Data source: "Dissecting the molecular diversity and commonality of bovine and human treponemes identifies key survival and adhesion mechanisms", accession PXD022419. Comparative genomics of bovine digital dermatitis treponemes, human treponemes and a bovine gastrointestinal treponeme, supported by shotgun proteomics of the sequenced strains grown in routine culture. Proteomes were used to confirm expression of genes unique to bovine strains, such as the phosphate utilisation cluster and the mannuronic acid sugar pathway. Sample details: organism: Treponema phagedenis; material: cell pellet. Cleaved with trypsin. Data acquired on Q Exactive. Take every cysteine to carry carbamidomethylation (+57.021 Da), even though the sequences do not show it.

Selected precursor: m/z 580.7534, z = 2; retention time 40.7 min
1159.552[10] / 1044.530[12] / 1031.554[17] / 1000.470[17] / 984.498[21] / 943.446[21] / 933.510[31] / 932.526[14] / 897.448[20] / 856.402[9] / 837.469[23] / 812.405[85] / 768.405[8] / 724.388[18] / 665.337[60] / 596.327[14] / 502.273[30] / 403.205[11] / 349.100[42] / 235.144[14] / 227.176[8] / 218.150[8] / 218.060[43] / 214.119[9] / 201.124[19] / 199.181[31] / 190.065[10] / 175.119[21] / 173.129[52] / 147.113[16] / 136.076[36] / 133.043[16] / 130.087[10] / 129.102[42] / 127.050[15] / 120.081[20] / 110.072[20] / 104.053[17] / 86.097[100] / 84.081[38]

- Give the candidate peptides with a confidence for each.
  CGMFYVNNR
Probability: 99%

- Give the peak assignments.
  imm(M) (104.053), imm(F) (120.081), a1+ (133.043), imm(Y) (136.076), y1+ (175.119), a2+ (190.065), int VN (214.119), b2+ (218.060), b3+ (349.100), y3+ (403.205), y4+ (502.273), y5+ (665.337), y6+ (812.405), y7+ (943.446), y8+ (1000.470)
Further peaks fit a co-eluting peptide: SIVNMYGHLQGHVQR (3+), giving b2+ (201.124), y5+ (596.327), y6+ (724.388), y7+ (837.469), y9+ (1031.554)